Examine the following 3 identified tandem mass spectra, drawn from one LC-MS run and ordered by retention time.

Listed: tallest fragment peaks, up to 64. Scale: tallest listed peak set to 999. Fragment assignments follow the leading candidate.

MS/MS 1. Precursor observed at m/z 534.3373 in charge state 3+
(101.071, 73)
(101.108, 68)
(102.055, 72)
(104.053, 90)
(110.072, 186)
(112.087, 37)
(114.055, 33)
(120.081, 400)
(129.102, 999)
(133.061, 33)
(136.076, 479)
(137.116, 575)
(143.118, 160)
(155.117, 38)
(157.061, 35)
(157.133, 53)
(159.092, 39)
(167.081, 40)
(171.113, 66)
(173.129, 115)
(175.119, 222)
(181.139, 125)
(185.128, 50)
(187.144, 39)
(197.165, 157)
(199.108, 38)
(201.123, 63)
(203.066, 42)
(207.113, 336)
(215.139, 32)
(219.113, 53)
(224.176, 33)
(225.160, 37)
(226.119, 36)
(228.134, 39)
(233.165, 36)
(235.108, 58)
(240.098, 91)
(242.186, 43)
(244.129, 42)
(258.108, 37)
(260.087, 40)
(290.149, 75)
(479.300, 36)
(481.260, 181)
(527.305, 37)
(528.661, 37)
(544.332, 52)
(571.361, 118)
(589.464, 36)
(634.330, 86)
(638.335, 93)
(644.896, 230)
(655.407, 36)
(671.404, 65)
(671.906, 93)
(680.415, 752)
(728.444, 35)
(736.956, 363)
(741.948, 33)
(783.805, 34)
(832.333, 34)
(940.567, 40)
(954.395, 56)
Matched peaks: 175.119 y1; 544.332 y5; 479.300 y9++; 571.361 y11++; 644.896 y12++; 680.415 y13++; 736.956 y14++; 242.186 b2; 527.305 y5-NH3; 940.567 y9-NH3; 671.404 y13-H2O++; 671.906 y13-NH3++; 224.176 b2-H2O; 225.160 b2-NH3; 101.108 a1; 528.661 parent-NH3+++; 290.149 AFA internal; 112.087 immonium R-NH3; 120.081 immonium F
Proposed peptides:
1) KIAFAITAIKGVGRR, almost certain, 99%
Chemical formula: C73H129N23O17
Species: Homo sapiens

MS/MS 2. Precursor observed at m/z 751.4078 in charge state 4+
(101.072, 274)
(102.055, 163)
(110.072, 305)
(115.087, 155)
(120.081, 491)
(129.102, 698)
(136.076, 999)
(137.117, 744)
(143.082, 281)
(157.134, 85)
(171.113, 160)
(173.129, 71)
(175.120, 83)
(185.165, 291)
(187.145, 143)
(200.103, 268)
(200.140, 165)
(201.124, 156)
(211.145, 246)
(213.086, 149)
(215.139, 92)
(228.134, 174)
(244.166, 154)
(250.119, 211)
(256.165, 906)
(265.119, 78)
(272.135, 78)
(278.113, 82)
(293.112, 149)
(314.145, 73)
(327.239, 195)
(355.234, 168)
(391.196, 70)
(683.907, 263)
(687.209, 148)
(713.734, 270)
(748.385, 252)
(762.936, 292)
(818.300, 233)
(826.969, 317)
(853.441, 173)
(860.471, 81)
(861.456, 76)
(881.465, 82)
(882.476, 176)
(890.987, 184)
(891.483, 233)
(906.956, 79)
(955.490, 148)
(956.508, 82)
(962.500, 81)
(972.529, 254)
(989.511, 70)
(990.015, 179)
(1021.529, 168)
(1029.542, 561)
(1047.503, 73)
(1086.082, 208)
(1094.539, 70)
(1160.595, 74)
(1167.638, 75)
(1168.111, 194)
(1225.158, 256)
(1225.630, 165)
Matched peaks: 683.907 y11++; 762.936 y13++; 826.969 y14++; 890.987 y15++; 972.529 y16++; 1029.542 y17++; 1086.082 y18++; 1167.638 y19++; 143.082 b2; 256.165 b3; 355.234 b4; 129.102 y1-H2O; 860.471 y7-NH3; 882.476 y15-NH3++; 115.087 a2; 327.239 a4; 171.113 VA internal; 200.103 AQ internal; 200.140 IN-CO internal; 228.134 IN internal; 250.119 NY-CO internal; 278.113 NY internal; 314.145 AQN internal; 391.196 NYI internal; 101.072 immonium Q; 102.055 immonium E; 110.072 immonium H; 120.081 immonium F; 136.076 immonium Y; 891.483 y15++ 13C
Proposed peptides:
1) AALVAQNYINYQQGTPHRVFEVQKVK selected as M+1, highly likely, 90%
Chemical formula: C136H213N39O38
Species: Homo sapiens

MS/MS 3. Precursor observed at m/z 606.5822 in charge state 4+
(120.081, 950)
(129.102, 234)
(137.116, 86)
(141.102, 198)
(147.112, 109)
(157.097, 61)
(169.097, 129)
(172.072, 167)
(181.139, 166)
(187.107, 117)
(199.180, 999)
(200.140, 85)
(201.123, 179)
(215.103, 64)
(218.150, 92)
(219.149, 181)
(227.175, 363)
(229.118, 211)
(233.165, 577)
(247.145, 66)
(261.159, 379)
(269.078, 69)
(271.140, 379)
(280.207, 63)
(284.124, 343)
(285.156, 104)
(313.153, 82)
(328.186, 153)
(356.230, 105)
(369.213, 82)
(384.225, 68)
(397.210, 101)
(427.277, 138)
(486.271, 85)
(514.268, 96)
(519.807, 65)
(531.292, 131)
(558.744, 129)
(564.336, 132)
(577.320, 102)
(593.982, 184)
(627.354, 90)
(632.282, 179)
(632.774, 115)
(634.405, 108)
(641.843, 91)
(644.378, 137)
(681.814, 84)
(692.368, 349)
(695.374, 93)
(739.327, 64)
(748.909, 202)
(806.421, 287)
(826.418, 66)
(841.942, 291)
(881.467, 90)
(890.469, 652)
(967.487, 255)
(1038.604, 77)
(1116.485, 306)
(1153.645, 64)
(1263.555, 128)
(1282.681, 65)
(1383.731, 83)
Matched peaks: 147.112 y1; 218.150 y2; 634.405 y5; 1038.604 y8; 519.807 y8++; 1153.645 y9; 577.320 y9++; 1282.681 y10; 641.843 y10++; 1383.731 y11; 692.368 y11++; 748.909 y12++; 806.421 y13++; 841.942 y14++; 890.469 y15++; 593.982 y15+++; 261.159 b2; 531.292 b5; 644.378 b6; 129.102 y1-H2O; 200.140 y2-H2O; 201.123 y2-NH3; 881.467 y15-H2O++; 514.268 b5-NH3; 627.354 b6-NH3; 233.165 a2; 141.102 PA-CO internal; 157.097 VG internal; 169.097 PA internal; 172.072 GN internal; 219.149 FV-CO internal; 229.118 DI internal; 247.145 FV internal; 271.140 VGN internal; 284.124 PAD internal; 285.156 GNL internal; 384.225 VGNL internal; 397.210 LPAD internal; 120.081 immonium F
Proposed peptides:
1) LFVGNLPADITEDEFKRLFAK, almost certain, 99%
Chemical formula: C113H175N27O32
Species: Homo sapiens

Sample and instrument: Species sampled: Homo sapiens. Sample details: strain: MCF-7; material: cell lysate; method: SILAC, Q Exactive; silac pair: MCF-7 vs MCF-7 control. For digestion, trypsin was used. Tandem mass spectra were obtained by HCD.